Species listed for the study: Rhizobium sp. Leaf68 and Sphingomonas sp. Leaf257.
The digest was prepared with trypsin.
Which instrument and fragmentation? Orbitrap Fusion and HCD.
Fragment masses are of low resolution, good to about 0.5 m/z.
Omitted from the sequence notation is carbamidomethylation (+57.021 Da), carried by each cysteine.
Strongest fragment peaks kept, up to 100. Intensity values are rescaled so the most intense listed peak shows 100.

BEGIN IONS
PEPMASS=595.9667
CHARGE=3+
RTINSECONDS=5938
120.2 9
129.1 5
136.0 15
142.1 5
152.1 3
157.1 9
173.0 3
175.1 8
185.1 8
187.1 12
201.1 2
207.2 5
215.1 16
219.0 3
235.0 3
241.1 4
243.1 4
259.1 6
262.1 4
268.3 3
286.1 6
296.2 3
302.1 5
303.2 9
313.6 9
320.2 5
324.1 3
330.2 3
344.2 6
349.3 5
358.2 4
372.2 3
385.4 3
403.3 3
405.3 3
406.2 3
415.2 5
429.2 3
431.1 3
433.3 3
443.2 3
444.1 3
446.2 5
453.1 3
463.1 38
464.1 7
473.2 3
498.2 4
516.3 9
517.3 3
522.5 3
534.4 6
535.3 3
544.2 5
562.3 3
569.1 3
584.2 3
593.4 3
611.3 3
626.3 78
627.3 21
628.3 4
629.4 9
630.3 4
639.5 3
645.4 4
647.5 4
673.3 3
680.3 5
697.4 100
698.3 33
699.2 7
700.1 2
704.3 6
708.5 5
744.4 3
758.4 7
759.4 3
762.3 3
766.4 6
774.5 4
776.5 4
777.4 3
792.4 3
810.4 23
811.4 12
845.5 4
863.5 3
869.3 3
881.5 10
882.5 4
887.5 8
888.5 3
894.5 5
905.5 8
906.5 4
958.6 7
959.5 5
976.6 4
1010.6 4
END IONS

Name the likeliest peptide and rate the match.
LTFATLEEAIAYCQR
Posterior probability: 99%

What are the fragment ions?
120.2 immonium F
136.0 immonium Y
157.1 y1-H2O
175.1 y1
187.1 a2
215.1 b2
303.2 y2
313.6 y4²⁺
344.2 b3-H2O
415.2 b4-H2O
433.3 b4
463.1 y3
464.1 y3+i
516.3 b5-H2O
517.3 b5-H2O+i
534.4 b5
626.3 y4
627.3 y4+i
629.4 b6-H2O
630.3 b6-H2O+i
647.5 b6
697.4 y5
698.3 y5+i
776.5 b7
810.4 y6
811.4 y6+i
881.5 y7
882.5 y7+i
905.5 b8
906.5 b8+i
976.6 b9
1010.6 y8

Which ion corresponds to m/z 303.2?
The peak at m/z 303.2 belongs to y2, i.e. the last 2 residues (QR), charge 1+.

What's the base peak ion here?
The peak at m/z 697.4 is the ion y5, which here means the last 5 residues (AYCQR), charge 1+.

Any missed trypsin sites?
None present.

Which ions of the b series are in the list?
b2, b4, b5, b6, b7, b8 and b9.